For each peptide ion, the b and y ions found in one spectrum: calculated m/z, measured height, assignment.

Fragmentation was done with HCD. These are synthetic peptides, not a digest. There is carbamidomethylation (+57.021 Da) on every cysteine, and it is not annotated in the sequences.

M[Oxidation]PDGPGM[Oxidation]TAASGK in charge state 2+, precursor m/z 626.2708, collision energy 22
147.113 / 4 y1
204.134 / 45 y2
245.095 / 61 b2
291.166 / 56 y3
360.122 / 43 b3
362.203 / 37 y4
417.144 / 40 b4
418.203 / 7 y9^2
433.241 / 23 y5
446.713 / 18 y10^2
504.227 / 71 y11^2
534.288 / 39 y6
552.753 / 34 y12^2
681.324 / 5 y7
718.253 / 7 b7
738.345 / 8 y8
835.398 / 52 y9
890.338 / 8 b9
892.419 / 100 y10
961.375 / 16 b10
1007.446 / 65 y11
1048.407 / 7 b11
1104.499 / 15 y12

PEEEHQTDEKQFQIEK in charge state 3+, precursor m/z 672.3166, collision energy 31
147.113 / 87 y1
227.103 / 100 b2
259.153 / 7 y4^2
276.155 / 64 y2
311.627 / 8 b5^2
356.145 / 46 b3
375.656 / 39 b6^2
389.239 / 58 y3
396.716 / 2 y6^2
426.180 / 11 b7^2
460.764 / 21 y7^2
483.694 / 35 b8^2
485.188 / 34 b4
517.298 / 35 y4
525.285 / 36 y8^2
548.215 / 16 b9^2
582.798 / 5 y9^2
612.262 / 23 b10^2
622.247 / 61 b5
633.322 / 12 y10^2
664.366 / 76 y5
676.292 / 34 b11^2
697.352 / 12 y11^2
749.826 / 18 b12^2
750.305 / 45 b6
765.881 / 46 y12^2
792.425 / 63 y6
813.855 / 26 b13^2
830.402 / 20 y13^2
851.353 / 22 b7
870.397 / 11 b14^2
894.924 / 58 y14^2
920.520 / 21 y7
934.919 / 9 b15^2
959.445 / 69 y15^2
966.380 / 63 b8
1049.563 / 20 y8
1095.422 / 29 b9
1164.589 / 19 y9
1223.517 / 10 b10
1265.637 / 32 y10
1351.576 / 3 b11
1393.696 / 10 y11
1498.645 / 2 b12

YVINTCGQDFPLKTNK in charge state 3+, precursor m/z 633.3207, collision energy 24
147.113 / 1 y1
261.156 / 1 y2
263.139 / 37 b2
350.721 / 2 y6^2
362.203 / 2 y3
376.223 / 4 b3
424.255 / 3 y7^2
490.266 / 2 b4
545.798 / 1 y9^2
574.309 / 4 y10^2
591.314 / 1 b5
654.324 / 9 y11^2
700.435 / 6 y6
704.848 / 15 y12^2
761.870 / 43 y13^2
818.412 / 100 y14^2
819.403 / 40 b14^2
847.504 / 4 y7
867.946 / 9 y15^2
962.531 / 2 y8
1051.451 / 2 b9
1147.611 / 1 y10

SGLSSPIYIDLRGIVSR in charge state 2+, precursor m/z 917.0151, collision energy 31
175.119 / 31 y1
258.145 / 12 b3
361.219 / 4 y3
432.209 / 9 b5
531.325 / 22 y5
596.346 / 4 y10^2
642.346 / 5 b7
701.414 / 20 y12^2
744.930 / 10 y13^2
788.446 / 12 y14^2
800.510 / 100 y7
805.409 / 4 b8
873.499 / 3 y16^2
915.537 / 9 y8
1033.520 / 95 b10
1146.604 / 15 b11
1302.705 / 4 b12
1401.821 / 4 y12